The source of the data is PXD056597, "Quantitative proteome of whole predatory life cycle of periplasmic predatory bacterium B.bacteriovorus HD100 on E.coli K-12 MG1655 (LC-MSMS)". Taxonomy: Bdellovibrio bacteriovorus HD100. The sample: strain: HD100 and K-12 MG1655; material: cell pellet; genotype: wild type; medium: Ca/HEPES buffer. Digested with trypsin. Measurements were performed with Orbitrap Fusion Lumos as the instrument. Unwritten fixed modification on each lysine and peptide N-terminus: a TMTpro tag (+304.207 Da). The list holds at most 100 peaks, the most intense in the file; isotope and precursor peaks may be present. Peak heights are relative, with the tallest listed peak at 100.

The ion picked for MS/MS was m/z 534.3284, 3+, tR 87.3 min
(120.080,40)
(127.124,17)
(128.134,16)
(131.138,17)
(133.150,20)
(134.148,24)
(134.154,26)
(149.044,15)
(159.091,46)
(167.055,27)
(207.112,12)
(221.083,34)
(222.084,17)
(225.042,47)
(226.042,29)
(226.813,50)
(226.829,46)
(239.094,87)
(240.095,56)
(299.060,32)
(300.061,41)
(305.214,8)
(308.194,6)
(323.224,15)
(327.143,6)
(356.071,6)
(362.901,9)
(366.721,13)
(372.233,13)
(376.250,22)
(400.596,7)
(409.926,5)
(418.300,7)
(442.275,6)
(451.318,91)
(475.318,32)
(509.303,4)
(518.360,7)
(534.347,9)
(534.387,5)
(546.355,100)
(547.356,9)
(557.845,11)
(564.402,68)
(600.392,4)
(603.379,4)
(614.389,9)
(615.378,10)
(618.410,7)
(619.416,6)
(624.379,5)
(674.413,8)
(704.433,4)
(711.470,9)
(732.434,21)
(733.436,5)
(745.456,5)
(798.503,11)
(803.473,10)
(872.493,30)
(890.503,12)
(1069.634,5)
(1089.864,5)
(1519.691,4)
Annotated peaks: y1 +K (451.318), y2 +L (564.402), y3 +F (711.470), y4 +S (798.503), b1 +A (376.250), b2 +V (475.318), b3 +A (546.355), b4 +W (732.434), b5 +A (803.473), b6 +S (890.503), b6-H2O (872.493), a3 (518.360), F immonium (120.080), W immonium (159.091), tag ion (305.214), reporter ion (127.124), reporter ion (128.134), reporter ion (131.138), reporter ion (133.150), reporter ion (134.148), reporter ion (134.154), b3 13C (547.356), b4 13C (733.436)
Peptide call: AVAWASFLK
Estimated probability: 99%
Chemical formula: C65[13C]14H123N13[15N]4O17 | Intensity explained: 48% | Backbone bonds with an ion: 8 of 8 | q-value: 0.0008 | Protein match: Ribosomal RNA small subunit methyltransferase J (rsmJ, Q6MQB7) | Location: 25-33 | Residues the ladder does not order: none